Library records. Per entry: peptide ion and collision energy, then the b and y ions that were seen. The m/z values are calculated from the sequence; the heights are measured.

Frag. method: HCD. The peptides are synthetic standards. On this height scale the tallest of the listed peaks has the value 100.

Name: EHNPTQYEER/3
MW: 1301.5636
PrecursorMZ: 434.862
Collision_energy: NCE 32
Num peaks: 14
175.119 29 y(1)+
267.109 33 b(2)+
290.130 2 b(5)++
298.637 5 y(4)++
304.162 53 y(2)+
354.159 3 b(6)++
381.152 63 b(3)+
433.204 48 y(3)+
478.204 3 b(4)+
579.252 11 b(5)+
596.267 100 y(4)+
707.311 49 b(6)+
724.326 37 y(5)+
825.374 1 y(6)+

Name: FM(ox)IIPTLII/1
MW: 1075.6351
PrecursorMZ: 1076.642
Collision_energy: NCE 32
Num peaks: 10
245.186 5 y(2)+
295.111 96 b(2)+
358.270 3 y(3)+
408.195 100 b(3)+
521.279 14 b(4)+
556.370 36 y(5)+
669.455 5 y(6)+
719.380 14 b(6)+
832.464 8 b(7)+
945.548 2 b(8)+

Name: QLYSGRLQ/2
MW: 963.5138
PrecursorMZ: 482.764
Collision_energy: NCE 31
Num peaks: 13
147.076 4 y(1)+
242.150 6 b(2)+
260.160 3 y(2)+
280.661 2 y(5)++
353.188 1 b(6)++
362.193 4 y(6)++
405.213 2 b(3)+
409.730 2 b(7)++
473.283 25 y(4)+
560.315 79 y(5)+
705.368 4 b(6)+
723.378 100 y(6)+
836.462 8 y(7)+

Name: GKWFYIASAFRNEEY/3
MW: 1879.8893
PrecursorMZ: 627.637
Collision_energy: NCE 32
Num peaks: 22
182.081 100 y(1)+
186.124 24 b(2)+
341.671 2 b(5)++
372.203 17 b(3)+
398.213 3 b(6)++
433.732 2 b(7)++
477.248 1 b(8)++
519.271 16 b(4)+
682.335 35 b(5)+
710.310 11 y(5)+
721.372 2 b(12)++
785.894 7 b(13)++
795.419 17 b(6)+
850.415 9 b(14)++
857.379 33 y(6)+
866.456 9 b(7)+
928.416 16 y(7)+
953.488 3 b(8)+
1015.448 31 y(8)+
1024.525 3 b(9)+
1086.485 19 y(9)+
1199.569 3 y(10)+

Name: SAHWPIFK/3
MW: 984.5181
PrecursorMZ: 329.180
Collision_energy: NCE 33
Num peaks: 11
147.113 100 y(1)+
204.136 22 y(3)++
252.663 4 y(4)++
290.137 5 b(5)++
294.181 84 y(2)+
296.135 50 b(3)+
407.265 12 y(3)+
482.215 11 b(4)+
504.318 13 y(4)+
579.267 11 b(5)+
690.397 10 y(5)+

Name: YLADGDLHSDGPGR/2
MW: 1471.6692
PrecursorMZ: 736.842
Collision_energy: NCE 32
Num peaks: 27
175.119 7 y(1)+
277.155 46 b(2)+
329.193 7 y(3)+
348.192 8 b(3)+
363.170 13 y(7)++
386.215 100 y(4)+
419.712 13 y(8)++
463.219 5 b(4)+
477.225 2 y(9)++
501.242 13 y(5)+
505.736 28 y(10)++
563.250 19 y(11)++
588.274 43 y(6)+
598.768 53 y(12)++
635.267 6 b(6)+
655.310 26 y(13)++
725.333 44 y(7)+
838.417 32 y(8)+
885.410 7 b(8)+
953.444 8 y(9)+
1010.465 34 y(10)+
1087.469 8 b(10)+
1125.492 34 y(11)+
1144.491 2 b(11)+
1196.529 76 y(12)+
1298.565 2 b(13)+
1309.613 3 y(13)+

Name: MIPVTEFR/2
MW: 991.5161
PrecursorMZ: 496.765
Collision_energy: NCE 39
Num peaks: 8
175.119 21 y(1)+
245.132 7 b(2)+
322.187 56 y(2)+
374.703 9 y(6)++
451.230 7 y(3)+
552.278 95 y(4)+
651.346 57 y(5)+
748.399 100 y(6)+

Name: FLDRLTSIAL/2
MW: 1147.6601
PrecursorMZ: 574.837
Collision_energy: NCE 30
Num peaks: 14
132.102 80 y(1)+
203.139 98 y(2)+
261.160 8 b(2)+
417.229 11 b(7)++
473.771 6 b(8)++
509.290 4 b(9)++
532.288 5 b(4)+
645.372 4 b(5)+
746.420 16 b(6)+
833.452 82 b(7)+
888.515 15 y(8)+
946.536 100 b(8)+
1001.599 4 y(9)+
1017.573 53 b(9)+

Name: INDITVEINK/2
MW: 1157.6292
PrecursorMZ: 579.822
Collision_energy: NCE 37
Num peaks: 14
147.113 19 y(1)+
228.134 50 b(2)+
261.156 79 y(2)+
343.161 100 b(3)+
374.240 48 y(3)+
456.245 3 b(4)+
503.282 51 y(4)+
557.293 4 b(5)+
602.351 29 y(5)+
703.398 81 y(6)+
785.404 2 b(7)+
816.483 23 y(7)+
931.509 30 y(8)+
1045.552 26 y(9)+